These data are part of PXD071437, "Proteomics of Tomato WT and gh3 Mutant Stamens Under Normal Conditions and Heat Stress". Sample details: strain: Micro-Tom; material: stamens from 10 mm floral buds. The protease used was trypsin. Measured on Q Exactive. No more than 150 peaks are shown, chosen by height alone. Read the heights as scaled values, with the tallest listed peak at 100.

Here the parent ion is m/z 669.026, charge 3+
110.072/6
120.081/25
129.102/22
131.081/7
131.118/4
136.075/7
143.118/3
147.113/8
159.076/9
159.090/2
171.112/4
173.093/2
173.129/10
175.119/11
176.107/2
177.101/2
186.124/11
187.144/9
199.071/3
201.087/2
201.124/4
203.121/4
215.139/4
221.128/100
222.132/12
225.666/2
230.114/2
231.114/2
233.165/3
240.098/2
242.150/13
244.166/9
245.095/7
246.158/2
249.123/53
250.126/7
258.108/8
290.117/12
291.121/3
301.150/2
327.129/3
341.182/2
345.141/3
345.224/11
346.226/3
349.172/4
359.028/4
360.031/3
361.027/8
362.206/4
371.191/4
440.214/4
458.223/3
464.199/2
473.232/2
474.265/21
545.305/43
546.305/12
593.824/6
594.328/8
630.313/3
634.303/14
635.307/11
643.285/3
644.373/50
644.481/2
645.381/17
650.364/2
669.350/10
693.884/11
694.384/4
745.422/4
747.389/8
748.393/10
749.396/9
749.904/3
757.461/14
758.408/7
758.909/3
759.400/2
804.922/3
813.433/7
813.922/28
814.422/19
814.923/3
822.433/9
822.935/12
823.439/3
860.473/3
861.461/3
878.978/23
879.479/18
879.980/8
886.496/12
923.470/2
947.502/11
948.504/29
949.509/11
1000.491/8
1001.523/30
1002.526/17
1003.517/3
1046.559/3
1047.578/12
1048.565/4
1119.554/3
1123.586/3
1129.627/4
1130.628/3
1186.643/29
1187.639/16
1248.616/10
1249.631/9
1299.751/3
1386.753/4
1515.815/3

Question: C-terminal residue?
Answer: Arginine [R].

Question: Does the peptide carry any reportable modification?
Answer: No modifications to list.

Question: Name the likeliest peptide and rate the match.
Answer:
* TFIQESIGKDEIVAEVAR: confident

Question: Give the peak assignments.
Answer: 120.081 (Imm-F), 143.118 (int IG-CO), 171.112 (int IG), 173.093 (int AE-CO), 173.129 (int SI-CO), 175.119 (y_1+), 186.124 (int GK), 201.087 (int AE), 201.124 (int SI), 221.128 (a_2+), 222.132 (a_2+ isotope), 230.114 (int QE-CO), 231.114 (b_2-H2O+), 240.098 (int QE-H2O), 242.150 (int IQ), 246.158 (y_2+), 249.123 (b_2+), 250.126 (b_2+ isotope), 258.108 (int QE), 301.150 (int GKD), 327.129 (int QES-H2O), 345.141 (int QES), 345.224 (y_3+), 346.226 (y_3+ isotope), 362.206 (b_3+), 371.191 (int IQE), 458.223 (int IQES), 473.232 (b_4-NH3+), 474.265 (y_4+), 545.305 (y_5+), 546.305 (y_5+ isotope), 593.824 (y_11++), 594.328 (y_11++ isotope), 644.373 (y_6+), 645.381 (y_6+ isotope), 650.364 (y_12++), 693.884 (y_13++), 694.384 (y_13++ isotope), 757.461 (y_7+), 758.408 (y_14++), 758.909 (y_14++ isotope), 813.433 (y_15-H2O++), 813.922 (y_15-NH3++), 814.422 (y_15-NH3++ isotope), 814.923 (y_15-NH3++ 2nd isotope), 822.433 (y_15++), 822.935 (y_15++ isotope), 823.439 (y_15++ 2nd isotope), 878.978 (y_16++), 879.479 (y_16++ isotope), 879.980 (y_16++ 2nd isotope), 886.496 (y_8+), 1001.523 (y_9+), 1002.526 (y_9+ isotope), 1119.554 (b_10+), 1129.627 (y_10+), 1130.628 (y_10+ isotope), 1186.643 (y_11+), 1187.639 (y_11+ isotope), 1248.616 (b_11+), 1299.751 (y_12+), 1386.753 (y_13+), 1515.815 (y_14+)